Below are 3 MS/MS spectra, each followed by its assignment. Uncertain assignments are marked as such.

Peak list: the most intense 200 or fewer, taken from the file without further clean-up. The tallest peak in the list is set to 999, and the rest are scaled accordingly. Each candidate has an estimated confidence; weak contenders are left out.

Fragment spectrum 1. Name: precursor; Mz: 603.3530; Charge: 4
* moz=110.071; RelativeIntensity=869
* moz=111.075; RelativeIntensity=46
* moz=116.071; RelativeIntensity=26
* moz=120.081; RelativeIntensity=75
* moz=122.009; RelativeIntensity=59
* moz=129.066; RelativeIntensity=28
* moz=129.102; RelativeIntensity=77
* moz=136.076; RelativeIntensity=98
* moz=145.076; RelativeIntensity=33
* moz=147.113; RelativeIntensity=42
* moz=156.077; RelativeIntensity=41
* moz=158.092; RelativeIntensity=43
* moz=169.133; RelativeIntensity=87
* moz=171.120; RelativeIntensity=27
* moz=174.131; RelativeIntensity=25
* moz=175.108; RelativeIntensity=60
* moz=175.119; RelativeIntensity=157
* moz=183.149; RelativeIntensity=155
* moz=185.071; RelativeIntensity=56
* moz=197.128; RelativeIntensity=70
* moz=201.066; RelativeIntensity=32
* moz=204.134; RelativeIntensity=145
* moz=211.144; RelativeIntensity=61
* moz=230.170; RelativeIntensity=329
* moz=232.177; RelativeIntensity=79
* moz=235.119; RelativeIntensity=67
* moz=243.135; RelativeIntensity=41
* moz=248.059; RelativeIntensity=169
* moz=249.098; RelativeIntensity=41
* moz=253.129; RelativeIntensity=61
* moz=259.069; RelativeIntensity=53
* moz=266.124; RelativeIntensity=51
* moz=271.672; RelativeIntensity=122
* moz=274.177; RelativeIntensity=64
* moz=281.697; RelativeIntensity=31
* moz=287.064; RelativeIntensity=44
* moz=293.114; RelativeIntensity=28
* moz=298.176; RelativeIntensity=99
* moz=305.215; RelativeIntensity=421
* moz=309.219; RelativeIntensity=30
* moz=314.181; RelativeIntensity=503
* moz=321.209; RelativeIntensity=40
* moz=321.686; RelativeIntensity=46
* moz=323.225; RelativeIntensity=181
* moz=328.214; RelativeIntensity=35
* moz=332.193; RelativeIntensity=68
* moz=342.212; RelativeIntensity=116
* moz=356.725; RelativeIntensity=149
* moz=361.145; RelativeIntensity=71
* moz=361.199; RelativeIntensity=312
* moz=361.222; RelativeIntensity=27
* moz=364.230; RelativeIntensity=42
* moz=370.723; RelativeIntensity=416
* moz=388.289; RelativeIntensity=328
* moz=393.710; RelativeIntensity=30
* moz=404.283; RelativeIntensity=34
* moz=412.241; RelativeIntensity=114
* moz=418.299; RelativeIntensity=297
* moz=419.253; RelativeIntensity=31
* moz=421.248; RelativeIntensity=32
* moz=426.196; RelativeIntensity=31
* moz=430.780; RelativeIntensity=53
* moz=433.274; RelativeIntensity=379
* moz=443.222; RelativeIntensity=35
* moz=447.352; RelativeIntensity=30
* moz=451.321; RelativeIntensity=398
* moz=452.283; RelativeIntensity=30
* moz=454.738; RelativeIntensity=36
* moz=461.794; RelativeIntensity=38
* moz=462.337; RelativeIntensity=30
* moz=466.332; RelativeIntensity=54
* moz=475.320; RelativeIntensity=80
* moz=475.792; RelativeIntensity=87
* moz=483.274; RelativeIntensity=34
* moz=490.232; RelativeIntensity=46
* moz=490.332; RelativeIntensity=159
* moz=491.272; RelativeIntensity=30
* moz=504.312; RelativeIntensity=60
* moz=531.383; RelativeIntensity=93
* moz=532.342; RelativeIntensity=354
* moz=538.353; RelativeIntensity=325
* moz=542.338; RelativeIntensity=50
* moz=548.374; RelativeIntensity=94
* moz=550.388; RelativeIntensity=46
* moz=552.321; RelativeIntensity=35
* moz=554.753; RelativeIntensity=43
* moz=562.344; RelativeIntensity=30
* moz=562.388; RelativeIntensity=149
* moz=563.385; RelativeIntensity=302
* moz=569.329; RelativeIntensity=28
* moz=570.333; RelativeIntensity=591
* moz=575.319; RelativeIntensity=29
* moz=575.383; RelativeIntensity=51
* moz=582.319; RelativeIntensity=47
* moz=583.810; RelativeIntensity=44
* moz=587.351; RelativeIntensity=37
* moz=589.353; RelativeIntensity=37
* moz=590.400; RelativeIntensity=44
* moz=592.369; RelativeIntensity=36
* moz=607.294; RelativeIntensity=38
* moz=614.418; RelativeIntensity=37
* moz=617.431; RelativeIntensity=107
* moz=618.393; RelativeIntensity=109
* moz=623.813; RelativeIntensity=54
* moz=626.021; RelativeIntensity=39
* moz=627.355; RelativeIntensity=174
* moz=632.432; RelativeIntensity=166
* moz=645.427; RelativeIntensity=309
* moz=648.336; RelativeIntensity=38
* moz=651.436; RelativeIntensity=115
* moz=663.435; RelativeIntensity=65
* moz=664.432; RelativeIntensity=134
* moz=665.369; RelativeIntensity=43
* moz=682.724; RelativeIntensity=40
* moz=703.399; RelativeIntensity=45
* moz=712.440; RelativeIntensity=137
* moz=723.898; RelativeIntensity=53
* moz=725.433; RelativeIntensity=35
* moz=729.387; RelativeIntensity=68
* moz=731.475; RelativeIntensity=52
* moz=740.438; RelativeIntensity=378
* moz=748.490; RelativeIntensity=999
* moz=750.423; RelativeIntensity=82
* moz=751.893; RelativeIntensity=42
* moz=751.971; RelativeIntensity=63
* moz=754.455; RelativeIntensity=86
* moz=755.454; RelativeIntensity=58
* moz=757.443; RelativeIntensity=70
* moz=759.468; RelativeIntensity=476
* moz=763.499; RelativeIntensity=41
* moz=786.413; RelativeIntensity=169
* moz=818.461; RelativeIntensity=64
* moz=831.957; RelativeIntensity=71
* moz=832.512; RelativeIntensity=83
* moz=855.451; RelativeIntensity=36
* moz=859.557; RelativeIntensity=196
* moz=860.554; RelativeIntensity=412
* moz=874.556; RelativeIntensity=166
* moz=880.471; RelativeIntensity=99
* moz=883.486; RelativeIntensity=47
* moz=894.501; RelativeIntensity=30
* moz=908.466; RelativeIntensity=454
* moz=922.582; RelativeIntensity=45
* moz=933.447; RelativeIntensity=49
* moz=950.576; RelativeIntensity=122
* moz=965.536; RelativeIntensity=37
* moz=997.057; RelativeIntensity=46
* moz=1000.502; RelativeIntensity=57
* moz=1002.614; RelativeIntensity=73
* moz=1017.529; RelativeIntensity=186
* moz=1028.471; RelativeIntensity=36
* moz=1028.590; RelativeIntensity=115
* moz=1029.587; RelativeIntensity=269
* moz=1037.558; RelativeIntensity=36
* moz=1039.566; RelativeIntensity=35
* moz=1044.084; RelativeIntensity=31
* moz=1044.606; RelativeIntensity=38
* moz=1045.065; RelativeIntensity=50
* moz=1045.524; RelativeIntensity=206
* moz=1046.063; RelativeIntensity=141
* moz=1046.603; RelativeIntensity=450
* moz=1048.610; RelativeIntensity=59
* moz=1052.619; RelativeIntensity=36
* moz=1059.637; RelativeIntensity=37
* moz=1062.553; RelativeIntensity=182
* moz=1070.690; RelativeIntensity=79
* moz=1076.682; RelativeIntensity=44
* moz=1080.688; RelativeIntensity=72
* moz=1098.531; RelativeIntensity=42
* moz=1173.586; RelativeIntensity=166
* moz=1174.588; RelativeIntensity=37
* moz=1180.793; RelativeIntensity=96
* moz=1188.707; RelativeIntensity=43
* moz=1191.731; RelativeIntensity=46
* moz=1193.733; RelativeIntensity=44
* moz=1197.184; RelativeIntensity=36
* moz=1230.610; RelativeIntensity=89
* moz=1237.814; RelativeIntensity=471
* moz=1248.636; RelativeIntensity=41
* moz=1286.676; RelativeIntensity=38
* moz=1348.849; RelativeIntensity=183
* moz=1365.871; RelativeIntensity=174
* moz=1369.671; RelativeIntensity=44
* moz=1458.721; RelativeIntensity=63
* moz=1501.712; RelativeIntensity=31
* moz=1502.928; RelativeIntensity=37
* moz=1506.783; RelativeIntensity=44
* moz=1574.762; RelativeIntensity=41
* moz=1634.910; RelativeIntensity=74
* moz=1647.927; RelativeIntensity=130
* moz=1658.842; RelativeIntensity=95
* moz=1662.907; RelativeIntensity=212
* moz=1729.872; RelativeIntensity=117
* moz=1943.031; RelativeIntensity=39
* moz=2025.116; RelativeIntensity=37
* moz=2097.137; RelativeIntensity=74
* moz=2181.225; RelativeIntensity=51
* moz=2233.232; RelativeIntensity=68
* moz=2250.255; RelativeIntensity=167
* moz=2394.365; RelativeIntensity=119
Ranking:
1. [+304.2071]-IGGINC[+45.9877]HQGK[+304.2071]PLSK[+304.2071] (0.90)
Source protein: UDP-glucuronosyltransferase 1A7 (Ugt1a7, Q6ZQM8)
Protein positions: 273-286
Ion assignments: Imm-H 110.071 | Imm-H iso1 111.075 | internal PLS 298.176 | whole tag 305.215 | b1 418.299 | y1 451.321 | b2 475.320 | b3 532.342 | y2 538.353 | b9-NH3++ 607.294 | a4 617.431 | internal QGK[+304.2071] 618.393 | b4 645.427 | y3 651.436 | a5 731.475 | y4 748.490 | y8++ 751.971 | internal HQGK[+304.2071] 755.454 | b5 759.468 | b10++ 831.957 | a6 880.471 | y10++ 883.486 | b6 908.466 | y13++ 997.057 | a7 1017.529 | b7 1045.524 | b8 1173.586 | b8 iso1 1174.588 | y5 1180.793 | b9 1230.610 | y6 1237.814 | y7-NH3 1348.849 | y7 1365.871 | y8 1502.928 | y9-NH3 1634.910 | b10 1662.907

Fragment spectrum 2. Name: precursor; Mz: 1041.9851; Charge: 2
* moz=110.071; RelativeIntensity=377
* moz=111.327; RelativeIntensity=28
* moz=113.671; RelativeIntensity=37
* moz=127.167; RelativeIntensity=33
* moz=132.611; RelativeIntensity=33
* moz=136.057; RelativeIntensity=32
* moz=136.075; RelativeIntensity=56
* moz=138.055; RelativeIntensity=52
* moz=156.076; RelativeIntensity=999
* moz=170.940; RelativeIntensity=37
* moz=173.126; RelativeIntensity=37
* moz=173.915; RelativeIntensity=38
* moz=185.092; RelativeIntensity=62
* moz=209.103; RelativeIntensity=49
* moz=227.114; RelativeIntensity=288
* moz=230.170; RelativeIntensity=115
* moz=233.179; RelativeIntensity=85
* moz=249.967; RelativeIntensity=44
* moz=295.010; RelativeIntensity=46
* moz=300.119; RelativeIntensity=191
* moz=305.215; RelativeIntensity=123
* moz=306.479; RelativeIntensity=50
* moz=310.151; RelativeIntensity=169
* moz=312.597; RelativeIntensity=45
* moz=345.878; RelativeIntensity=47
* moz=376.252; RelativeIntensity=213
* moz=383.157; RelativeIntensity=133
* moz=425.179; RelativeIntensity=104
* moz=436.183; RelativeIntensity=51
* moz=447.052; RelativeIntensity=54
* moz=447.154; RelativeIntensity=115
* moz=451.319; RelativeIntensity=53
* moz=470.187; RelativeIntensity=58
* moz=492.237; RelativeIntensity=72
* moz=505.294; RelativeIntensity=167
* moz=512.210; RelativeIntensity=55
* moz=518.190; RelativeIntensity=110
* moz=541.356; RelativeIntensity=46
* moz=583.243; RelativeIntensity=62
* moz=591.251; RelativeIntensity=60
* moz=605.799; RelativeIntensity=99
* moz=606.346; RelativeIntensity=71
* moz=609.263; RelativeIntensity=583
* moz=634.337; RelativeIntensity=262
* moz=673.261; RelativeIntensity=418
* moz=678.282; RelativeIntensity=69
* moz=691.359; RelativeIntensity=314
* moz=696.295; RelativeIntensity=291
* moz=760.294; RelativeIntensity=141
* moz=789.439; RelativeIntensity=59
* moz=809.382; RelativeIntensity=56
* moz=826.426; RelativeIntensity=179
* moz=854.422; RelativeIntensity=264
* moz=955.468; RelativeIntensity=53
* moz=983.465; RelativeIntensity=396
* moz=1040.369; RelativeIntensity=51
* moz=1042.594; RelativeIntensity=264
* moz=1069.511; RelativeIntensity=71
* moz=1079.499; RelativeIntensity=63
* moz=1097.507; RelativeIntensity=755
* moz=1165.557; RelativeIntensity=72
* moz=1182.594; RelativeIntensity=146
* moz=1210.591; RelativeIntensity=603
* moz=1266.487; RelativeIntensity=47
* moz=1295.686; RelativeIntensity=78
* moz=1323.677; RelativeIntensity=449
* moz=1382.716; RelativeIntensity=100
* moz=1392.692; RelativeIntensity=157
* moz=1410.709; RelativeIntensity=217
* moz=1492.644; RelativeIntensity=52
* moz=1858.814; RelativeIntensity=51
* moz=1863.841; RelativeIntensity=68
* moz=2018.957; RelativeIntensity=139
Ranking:
1. [TMTpro]-AEEGYENLLSPSDM[Oxidation]AH (0.75)
2. [TMTpro]-AEEGYENLLSP[Oxidation]SDMAH (0.25)
These differ only in where the modification sits.
Source protein: Alpha-2-macroglobulin receptor-associated protein (Lrpap1, P55302)
Protein positions: 199-214
Ion assignments for the leading candidate: Imm-H 110.071 | Imm-Y 136.075 | y1 156.076 | internal SP 185.092 | y2-H2O 209.103 | y2 227.114 | internal PSD 300.119 | whole tag 305.215 | y3-CH4SO 310.151 | b1 376.252 | y4-CH4SO 425.179 | internal PSDM[Oxidation] 447.154 | b2 505.294 | y5-CH4SO 512.210 | internal PSDM[Oxidation]A 518.190 | a3 606.346 | y6-CH4SO 609.263 | b3 634.337 | y6 673.261 | b4 691.359 | y7-CH4SO 696.295 | y7 760.294 | y8-CH4SO 809.382 | a5 826.426 | b5 854.422 | a6 955.468 | b6 983.465 | a7 1069.511 | b7-H2O 1079.499 | b7 1097.507 | y11-CH4SO 1165.557 | a8 1182.594 | b8 1210.591 | a9 1295.686 | b9 1323.677 | a10 1382.716 | b10-H2O 1392.692 | b10 1410.709

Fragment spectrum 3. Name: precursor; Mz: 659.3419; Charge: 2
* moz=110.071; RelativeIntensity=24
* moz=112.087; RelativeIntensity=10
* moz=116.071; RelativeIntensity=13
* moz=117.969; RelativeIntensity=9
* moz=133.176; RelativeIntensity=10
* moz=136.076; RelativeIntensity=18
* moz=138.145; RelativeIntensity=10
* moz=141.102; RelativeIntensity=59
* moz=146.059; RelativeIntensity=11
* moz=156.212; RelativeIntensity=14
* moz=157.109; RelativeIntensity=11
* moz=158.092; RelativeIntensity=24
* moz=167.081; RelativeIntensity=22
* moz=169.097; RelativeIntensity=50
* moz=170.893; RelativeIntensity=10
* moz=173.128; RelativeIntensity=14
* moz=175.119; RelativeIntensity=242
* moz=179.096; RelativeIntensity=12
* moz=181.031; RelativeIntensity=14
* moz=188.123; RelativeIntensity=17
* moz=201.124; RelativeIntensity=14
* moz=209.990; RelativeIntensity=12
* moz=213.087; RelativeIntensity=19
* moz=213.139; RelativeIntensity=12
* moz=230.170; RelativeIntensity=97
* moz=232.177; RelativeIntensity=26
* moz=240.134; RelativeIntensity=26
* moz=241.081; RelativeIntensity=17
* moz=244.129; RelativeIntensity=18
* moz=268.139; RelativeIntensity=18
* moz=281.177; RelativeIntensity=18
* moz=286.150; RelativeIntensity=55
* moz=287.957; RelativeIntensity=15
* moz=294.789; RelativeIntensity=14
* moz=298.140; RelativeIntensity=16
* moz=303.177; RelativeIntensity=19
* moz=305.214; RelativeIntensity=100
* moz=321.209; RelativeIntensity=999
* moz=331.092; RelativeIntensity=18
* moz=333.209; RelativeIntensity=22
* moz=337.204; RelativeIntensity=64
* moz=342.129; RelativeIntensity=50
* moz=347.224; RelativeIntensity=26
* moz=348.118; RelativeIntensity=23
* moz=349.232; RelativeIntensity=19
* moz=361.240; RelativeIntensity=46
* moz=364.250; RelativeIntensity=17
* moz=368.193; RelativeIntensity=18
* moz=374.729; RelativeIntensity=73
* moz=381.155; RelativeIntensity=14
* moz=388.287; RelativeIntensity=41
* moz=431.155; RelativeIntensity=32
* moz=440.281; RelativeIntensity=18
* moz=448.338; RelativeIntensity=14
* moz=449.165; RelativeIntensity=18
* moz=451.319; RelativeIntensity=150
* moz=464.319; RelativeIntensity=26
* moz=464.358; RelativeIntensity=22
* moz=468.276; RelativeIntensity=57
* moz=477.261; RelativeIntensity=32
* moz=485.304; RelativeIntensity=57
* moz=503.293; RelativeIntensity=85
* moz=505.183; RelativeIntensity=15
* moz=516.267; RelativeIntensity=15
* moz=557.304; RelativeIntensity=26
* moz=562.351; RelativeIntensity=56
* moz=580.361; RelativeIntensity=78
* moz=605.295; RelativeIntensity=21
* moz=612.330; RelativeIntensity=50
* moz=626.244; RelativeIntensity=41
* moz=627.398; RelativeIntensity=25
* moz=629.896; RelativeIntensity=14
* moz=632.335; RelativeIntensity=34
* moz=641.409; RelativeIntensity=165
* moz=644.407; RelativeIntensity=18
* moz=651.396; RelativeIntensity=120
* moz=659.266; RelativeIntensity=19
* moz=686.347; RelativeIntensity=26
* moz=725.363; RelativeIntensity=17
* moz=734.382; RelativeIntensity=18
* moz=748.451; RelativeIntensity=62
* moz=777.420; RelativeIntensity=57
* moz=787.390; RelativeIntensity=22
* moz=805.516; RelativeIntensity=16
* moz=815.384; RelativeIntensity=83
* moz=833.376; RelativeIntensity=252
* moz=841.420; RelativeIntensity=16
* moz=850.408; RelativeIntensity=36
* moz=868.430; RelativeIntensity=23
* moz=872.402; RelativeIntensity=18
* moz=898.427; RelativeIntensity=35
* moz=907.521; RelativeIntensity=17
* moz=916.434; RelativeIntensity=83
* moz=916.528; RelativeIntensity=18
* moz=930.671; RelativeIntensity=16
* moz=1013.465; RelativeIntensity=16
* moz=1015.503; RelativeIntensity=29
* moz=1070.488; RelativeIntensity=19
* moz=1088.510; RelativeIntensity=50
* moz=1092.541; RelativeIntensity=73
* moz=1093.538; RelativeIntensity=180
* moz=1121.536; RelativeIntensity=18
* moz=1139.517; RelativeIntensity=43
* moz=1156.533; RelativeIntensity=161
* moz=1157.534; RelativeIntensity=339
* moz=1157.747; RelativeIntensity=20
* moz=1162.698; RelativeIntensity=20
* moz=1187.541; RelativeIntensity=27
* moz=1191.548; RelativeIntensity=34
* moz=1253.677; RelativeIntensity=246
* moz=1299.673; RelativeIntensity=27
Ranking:
1. [TMTpro]-YW[Dioxidation]ETVQR (0.90)
Share of listed intensity explained: 21%
Source protein: Acetyl-coenzyme A synthetase 2-like, mitochondrial (Acss1, Q99NB1)
Protein positions: 365-371
Ion assignments: Imm-R-NH3 112.087 | Imm-Y 136.076 | y1-H2O 157.109 | y1-NH3 158.092 | y1 175.119 | y2-NH3 286.150 | y2 303.177 | whole tag 305.214 | a1 440.281 | b1 468.276 | y4 503.293 | y5 632.335 | b2 686.347 | a3 787.390 | b3 815.384 | y6-NH3 833.376 | y6 850.408 | b4-H2O 898.427 | b4 916.434 | b5 1015.503

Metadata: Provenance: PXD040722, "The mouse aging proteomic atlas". Biological source: Mus musculus. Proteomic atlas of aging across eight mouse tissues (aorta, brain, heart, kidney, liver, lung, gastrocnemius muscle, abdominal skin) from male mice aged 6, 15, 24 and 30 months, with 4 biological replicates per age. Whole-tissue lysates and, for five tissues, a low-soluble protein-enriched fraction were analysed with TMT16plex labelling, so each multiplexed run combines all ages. Proteolytic enzyme: trypsin. MS/MS acquired on Orbitrap Fusion Lumos.